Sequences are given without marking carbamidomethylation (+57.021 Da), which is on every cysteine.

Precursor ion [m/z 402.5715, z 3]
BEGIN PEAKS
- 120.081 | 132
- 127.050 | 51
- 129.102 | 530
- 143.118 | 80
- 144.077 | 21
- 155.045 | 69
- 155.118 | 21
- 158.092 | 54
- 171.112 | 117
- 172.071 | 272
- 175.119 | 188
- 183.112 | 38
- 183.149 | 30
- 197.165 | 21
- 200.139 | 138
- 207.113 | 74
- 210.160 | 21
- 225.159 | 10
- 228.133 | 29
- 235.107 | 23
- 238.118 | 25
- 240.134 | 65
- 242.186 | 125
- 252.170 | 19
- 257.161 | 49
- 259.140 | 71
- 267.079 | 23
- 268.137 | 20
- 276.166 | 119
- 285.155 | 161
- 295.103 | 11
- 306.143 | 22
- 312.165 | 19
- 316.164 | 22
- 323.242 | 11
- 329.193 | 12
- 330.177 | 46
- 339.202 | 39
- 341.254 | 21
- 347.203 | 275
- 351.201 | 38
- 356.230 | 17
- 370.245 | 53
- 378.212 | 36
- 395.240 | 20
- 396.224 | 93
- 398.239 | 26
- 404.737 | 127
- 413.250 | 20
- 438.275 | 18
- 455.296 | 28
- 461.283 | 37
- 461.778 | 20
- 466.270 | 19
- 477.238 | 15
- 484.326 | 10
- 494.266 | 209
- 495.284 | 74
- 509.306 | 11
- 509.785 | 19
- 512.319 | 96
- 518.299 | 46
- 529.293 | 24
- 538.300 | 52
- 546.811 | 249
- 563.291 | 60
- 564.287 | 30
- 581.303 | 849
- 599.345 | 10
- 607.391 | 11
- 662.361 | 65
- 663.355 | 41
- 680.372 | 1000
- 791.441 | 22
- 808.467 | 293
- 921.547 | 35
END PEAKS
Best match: GNIIKVSFATR [secure]
Mods: none
Molecular formula: C54H92N16O15
Mass error: -0.1 ppm
Backbone bonds with an ion: 8 of 10
From protein: TATA-binding protein-associated factor 2N (TAF15, Q92804)
Residues: 310-320
Assigned peaks:
y1	175.12
y2	276.17
y3	347.20
y5	581.30
y6	680.37
y7	808.47
y7^2+	404.74
y8	921.55
y8^2+	461.28
b2	172.07
b3	285.16
b4	398.24
y1-17	158.09
y2-17	259.14
y3-18	329.19
y3-17	330.18
y5-18	563.29
y6-18	662.36
y7-17	791.44
y7-17^2+	396.22
b2-17	155.05
b5-17	509.31
b6-18	607.39
a2	144.08
a3	257.16
a4	370.25
internal NI-28	200.14
internal SF-28	207.11
internal NI	228.13
internal SF	235.11
internal IK	242.19
internal SFA	306.14
internal IKV	341.25
immonium F	120.08

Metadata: Sample source (organism): Homo sapiens. The experiment used HCD for fragmentation.